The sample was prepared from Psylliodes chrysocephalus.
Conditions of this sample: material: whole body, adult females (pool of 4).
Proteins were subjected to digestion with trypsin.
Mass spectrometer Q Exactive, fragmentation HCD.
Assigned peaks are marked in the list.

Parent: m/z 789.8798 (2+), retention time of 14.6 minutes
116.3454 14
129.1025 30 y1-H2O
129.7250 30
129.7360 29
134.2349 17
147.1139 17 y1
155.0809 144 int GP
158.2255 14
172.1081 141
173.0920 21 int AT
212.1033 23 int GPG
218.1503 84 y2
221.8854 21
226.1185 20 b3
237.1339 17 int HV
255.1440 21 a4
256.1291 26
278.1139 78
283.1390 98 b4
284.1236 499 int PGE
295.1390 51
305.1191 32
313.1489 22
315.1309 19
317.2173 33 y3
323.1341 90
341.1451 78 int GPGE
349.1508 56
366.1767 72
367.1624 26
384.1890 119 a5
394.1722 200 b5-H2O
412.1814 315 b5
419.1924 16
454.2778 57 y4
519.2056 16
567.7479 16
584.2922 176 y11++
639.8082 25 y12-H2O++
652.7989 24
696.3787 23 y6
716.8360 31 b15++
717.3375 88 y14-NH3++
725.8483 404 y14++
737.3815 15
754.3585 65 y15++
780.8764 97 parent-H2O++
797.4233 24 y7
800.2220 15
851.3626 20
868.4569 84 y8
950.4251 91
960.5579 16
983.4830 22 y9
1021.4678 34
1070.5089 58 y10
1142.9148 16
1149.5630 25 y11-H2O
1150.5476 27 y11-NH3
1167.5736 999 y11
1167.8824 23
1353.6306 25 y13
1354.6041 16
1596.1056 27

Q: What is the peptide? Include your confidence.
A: AGPGEPSDATNQHVAK
Confidence in the match: 0.99